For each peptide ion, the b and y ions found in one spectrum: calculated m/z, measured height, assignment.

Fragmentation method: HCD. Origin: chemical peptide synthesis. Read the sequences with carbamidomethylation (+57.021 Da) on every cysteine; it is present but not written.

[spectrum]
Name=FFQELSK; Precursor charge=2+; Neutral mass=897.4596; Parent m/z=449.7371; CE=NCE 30
#mass/charge  Int.  Annotation
147.113  14  y1
234.145  36  y2
295.144  18  b2
347.229  30  y3
376.203  10  y6^2+
423.203  5  b3
476.271  30  y4
552.245  3  b4
604.330  100  y5
751.398  85  y6

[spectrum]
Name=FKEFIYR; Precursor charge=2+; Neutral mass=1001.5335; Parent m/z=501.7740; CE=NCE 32
#mass/charge  Int.  Annotation
175.119  20  y1
276.171  10  b2
338.182  5  y2
405.213  8  b3
428.240  15  y6^2+
451.266  9  y3
598.335  37  y4
727.377  100  y5
855.472  9  y6

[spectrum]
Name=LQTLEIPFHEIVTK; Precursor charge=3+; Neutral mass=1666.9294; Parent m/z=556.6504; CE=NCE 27
#mass/charge  Int.  Annotation
147.113  4  y1
242.150  43  b2
248.160  6  y2
343.198  6  b3
347.229  2  y3
363.711  3  y6^2+
460.313  2  y4
485.771  31  y8^2+
542.313  19  y9^2+
585.324  1  b5
589.356  3  y5
606.835  13  y10^2+
663.377  16  y11^2+
713.901  100  y12^2+
726.414  6  y6
761.419  1  b13^2+
777.930  8  y13^2+
873.483  3  y7
970.536  67  y8
1083.620  7  y9
1212.662  8  y10

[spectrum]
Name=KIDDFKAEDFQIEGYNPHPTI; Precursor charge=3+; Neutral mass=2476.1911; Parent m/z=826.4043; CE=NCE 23
#mass/charge  Int.  Annotation
233.150  4  y2
242.186  8  b2
330.202  65  y3
357.213  9  b3
409.724  2  b7^2+
467.261  14  y4
472.240  20  b4
474.245  7  b8^2+
514.246  2  y9^2+
531.759  18  b9^2+
564.314  39  y5
570.788  12  y10^2+
605.293  15  b10^2+
619.309  17  b5
634.817  5  y11^2+
669.322  91  b11^2+
678.357  17  y6
708.351  8  y12^2+
725.864  92  b12^2+
747.404  10  b6
790.386  69  b13^2+
818.441  6  b7
818.896  20  b14^2+
841.420  19  y7
865.905  3  y15^2+
898.442  92  y8
900.428  18  b15^2+
929.952  4  y16^2+
947.483  6  b8
957.449  25  b16^2+
1003.486  9  y17^2+
1005.976  3  b17^2+
1027.484  100  y9
1061.000  14  y18^2+
1062.510  9  b9
1074.505  42  b18^2+
1118.513  20  y19^2+
1140.568  43  y10
1173.556  2  b20^2+
1175.055  13  y20^2+
1209.579  10  b10
1268.627  5  y11
1337.637  6  b11

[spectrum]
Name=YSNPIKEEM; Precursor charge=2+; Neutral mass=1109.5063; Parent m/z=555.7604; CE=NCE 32
#mass/charge  Int.  Annotation
150.058  39  y1
251.103  32  b2
373.691  31  y6^2+
430.713  7  y7^2+
536.238  59  y4
649.323  15  y5
746.375  100  y6
860.418  20  y7
947.450  15  y8
961.463  6  b8

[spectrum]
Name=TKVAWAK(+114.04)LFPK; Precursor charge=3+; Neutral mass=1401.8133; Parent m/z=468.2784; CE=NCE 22
#mass/charge  Int.  Annotation
147.113  16  y1
230.150  27  b2
244.166  100  y2
252.663  2  y4^2+
293.671  7  b5^2+
329.190  6  b6^2+
329.218  7  b3
373.732  30  y5^2+
391.234  56  y3
400.255  22  b4
409.250  31  y6^2+
450.259  32  b7^2+
502.290  41  y7^2+
504.318  59  y4
506.801  23  b8^2+
537.808  16  y8^2+
580.335  37  b9^2+
586.335  32  b5
587.343  59  y9^2+
628.861  11  b10^2+
651.390  11  y10^2+
657.372  26  b6
746.456  28  y5
817.493  15  y6
899.510  5  b7
1003.572  4  y7
1012.594  3  b8

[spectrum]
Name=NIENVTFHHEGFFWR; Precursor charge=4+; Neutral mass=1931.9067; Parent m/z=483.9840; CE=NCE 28
#mass/charge  Int.  Annotation
175.119  15  y1
228.134  16  b2
254.637  11  y3^2+
357.177  6  b3
361.198  53  y2
455.216  24  y10^3+
471.220  8  b4
488.239  9  y11^3+
489.733  24  y7^2+
508.267  47  y3
526.253  9  y12^3+
558.262  64  y8^2+
569.267  13  y13^3+
570.288  6  b5
631.796  48  y9^2+
655.335  8  y4
682.320  100  y10^2+
712.357  28  y5
731.854  27  y11^2+
788.876  24  y12^2+
841.399  26  y6
853.397  9  y13^2+
978.458  33  y7
1115.517  5  y8

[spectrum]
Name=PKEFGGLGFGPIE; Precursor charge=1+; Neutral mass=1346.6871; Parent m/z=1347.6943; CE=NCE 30
#mass/charge  Int.  Annotation
226.155  28  b2
355.198  14  b3
358.197  28  y3
415.219  35  y4
502.266  8  b4
559.287  14  b5
562.287  9  y5
616.309  19  b6
619.309  18  y6
729.393  85  b7
732.393  11  y7
786.414  51  b8
789.414  7  y8
846.436  17  y9
933.483  100  b9
990.504  61  b10
993.504  9  y10
1087.557  10  b11
1122.547  2  y11
1200.641  48  b12
1250.642  7  y12

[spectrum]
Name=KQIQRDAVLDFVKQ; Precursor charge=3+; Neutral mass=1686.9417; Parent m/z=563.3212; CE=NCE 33
#mass/charge  Int.  Annotation
147.076  38  y1
257.161  6  b2
275.171  44  y2
374.240  3  y3
385.219  6  b6^2+
420.738  9  b7^2+
470.272  24  b8^2+
521.308  6  y4
526.814  12  b9^2+
584.328  100  b10^2+
636.335  6  y5
657.862  59  b11^2+
707.396  26  b12^2+
716.401  9  y12^2+
749.419  3  y6
771.444  6  b13^2+
780.431  6  y13^2+
939.537  6  b8
1167.648  9  b10
1314.716  3  b11

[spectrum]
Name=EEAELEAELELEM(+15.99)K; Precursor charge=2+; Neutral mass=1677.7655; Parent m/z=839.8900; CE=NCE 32
#mass/charge  Int.  Annotation
147.113  79  y1
259.092  94  b2
294.148  65  y2
330.130  56  b3
459.172  40  b4
572.256  44  b5
665.317  46  y5
778.401  73  y6
907.444  60  y7
978.481  100  y8
1107.524  85  y9
1220.608  56  y10
1420.688  35  y12

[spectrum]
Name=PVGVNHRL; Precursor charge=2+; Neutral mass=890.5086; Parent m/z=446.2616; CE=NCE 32
#mass/charge  Int.  Annotation
132.102  3  y1
197.128  13  b2
254.150  11  b3
288.203  2  y2
348.201  7  y6^2+
353.218  2  b4
397.735  7  y7^2+
425.262  6  y3
539.305  17  y4
638.373  7  y5
695.395  100  y6
794.463  46  y7